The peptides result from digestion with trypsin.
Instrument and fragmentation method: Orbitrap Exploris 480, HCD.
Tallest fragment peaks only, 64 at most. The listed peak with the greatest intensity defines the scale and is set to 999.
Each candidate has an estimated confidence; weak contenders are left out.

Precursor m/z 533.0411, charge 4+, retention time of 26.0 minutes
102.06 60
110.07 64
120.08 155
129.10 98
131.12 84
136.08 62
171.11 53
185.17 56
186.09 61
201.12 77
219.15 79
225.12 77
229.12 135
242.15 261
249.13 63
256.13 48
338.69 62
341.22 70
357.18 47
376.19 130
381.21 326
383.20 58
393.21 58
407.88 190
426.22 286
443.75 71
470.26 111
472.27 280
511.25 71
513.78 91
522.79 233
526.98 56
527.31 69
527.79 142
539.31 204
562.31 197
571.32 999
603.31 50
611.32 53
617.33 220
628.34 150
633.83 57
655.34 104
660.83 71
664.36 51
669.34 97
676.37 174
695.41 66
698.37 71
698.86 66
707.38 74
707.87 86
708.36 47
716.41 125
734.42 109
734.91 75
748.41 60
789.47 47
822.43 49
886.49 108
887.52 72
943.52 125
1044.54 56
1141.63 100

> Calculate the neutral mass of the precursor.
2128.135 Da, from (m/z − 1.00728) × 4.

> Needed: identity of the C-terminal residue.
Arginine [R].

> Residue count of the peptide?
It contains 20 residues.

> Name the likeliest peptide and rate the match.
IQVEFVSANPTGPLHIGHGR [99%]

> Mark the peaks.
426.22  y(4)
539.31  y(5)
676.37  y(6)
338.69  y(6) 2+
886.49  y(8)
443.75  y(8) 2+
943.52  y(9)
472.27  y(9) 2+
522.79  y(10) 2+
1141.63  y(11)
571.32  y(11) 2+
381.21  y(11) 3+
628.34  y(12) 2+
707.38  y(14) 2+
242.15  b(2)
341.22  b(3)
470.26  b(4)
617.33  b(5)
716.41  b(6)
513.78  y(10)-H2O 2+
562.31  y(11)-H2O 2+
655.34  y(13)-NH3 2+
698.37  y(14)-H2O 2+
698.86  y(14)-NH3 2+
748.41  y(15)-NH3 2+
225.12  b(2)-NH3
171.11  int IG
186.09  int AN
201.12  int VE-CO
229.12  int VE
256.13  int PTG
357.18  int QVE
376.19  int VEF
102.06  Imm-E
110.07  Imm-H
120.08  Imm-F

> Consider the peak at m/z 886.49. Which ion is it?
The ion observed at m/z 886.49 is y(8). It represents the last 8 residues (PLHIGHGR), charge 1+.